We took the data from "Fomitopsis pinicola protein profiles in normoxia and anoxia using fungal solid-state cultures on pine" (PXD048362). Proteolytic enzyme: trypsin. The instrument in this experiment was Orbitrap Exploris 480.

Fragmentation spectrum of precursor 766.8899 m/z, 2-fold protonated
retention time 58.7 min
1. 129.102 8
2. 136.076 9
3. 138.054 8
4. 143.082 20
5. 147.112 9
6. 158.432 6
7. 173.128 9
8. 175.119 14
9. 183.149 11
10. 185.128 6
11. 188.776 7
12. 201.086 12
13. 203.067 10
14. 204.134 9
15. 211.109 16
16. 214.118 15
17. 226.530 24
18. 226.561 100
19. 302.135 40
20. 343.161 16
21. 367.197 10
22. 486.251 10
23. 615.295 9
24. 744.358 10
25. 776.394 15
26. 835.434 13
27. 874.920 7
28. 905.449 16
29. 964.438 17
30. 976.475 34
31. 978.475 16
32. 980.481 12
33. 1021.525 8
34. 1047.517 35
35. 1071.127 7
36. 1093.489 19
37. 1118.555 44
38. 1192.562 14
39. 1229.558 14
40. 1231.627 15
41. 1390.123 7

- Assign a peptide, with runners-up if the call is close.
  SDVLAAAETSLYHR
Match probability: 0.99

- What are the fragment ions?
  136.076 Imm-Y, 175.119 y1, 203.067 b2, 214.118 AAA internal, 302.135 b3, 343.161 AAAE internal, 486.251 b5, 776.394 y6, 905.449 y7, 976.475 y8, 1047.517 y9, 1118.555 y10, 1231.627 y11

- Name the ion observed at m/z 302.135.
  m/z 302.135 is assigned as b3, that is, the first 3 residues (SDV), charge 1+.

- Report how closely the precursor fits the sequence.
  theoretical_mz=766.8888; error=+1.4 ppm.

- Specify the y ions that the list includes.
  y1, y6, y7, y8, y9, y10 and y11.

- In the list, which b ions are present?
  b2, b3 and b5.